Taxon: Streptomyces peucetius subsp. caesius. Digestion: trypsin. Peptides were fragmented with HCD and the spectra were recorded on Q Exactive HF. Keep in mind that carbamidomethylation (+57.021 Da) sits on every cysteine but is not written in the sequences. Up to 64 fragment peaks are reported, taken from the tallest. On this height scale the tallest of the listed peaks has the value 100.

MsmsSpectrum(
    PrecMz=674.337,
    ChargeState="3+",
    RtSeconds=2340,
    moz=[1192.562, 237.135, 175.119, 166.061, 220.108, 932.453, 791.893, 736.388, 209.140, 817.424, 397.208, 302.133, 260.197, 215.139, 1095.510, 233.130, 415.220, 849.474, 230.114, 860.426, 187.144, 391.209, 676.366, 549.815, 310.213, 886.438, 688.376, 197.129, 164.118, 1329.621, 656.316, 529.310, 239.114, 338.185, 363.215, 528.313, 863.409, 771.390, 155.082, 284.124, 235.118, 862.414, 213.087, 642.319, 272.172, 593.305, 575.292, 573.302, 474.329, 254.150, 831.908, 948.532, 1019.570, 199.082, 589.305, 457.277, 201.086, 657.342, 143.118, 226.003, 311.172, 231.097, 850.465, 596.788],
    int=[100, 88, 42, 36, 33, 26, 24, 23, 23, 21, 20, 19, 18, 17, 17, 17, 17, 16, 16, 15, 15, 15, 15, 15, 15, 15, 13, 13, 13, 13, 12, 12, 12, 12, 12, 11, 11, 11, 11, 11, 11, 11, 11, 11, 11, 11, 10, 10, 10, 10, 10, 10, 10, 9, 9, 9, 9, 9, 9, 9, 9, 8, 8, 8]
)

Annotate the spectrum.
1192.562 [y9+]; 237.135 [b2+]; 175.119 [y1+]; 932.453 [y7+]; 791.893 [y13++]; 209.140 [a2+]; 817.424 [y6+]; 1095.510 [y8+]; 415.220 [b8++]; 391.209 [int. PGVH]; 688.376 [y5+]; 1329.621 [y10+]; 656.316 [y10-H2O++]; 239.114 [int. HT]; 338.185 [b3+]; 155.082 [int. PG]; 235.118 [int. HP]; 593.305 [b6+]; 575.292 [b6-H2O+]; 254.150 [int. PGV]; 589.305 [y4+]; 596.788 [y9++]

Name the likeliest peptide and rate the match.
VHTTPGVHPYDEVVWER
Posterior probability: 0.99

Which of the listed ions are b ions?
b2, b3, b6 and b8.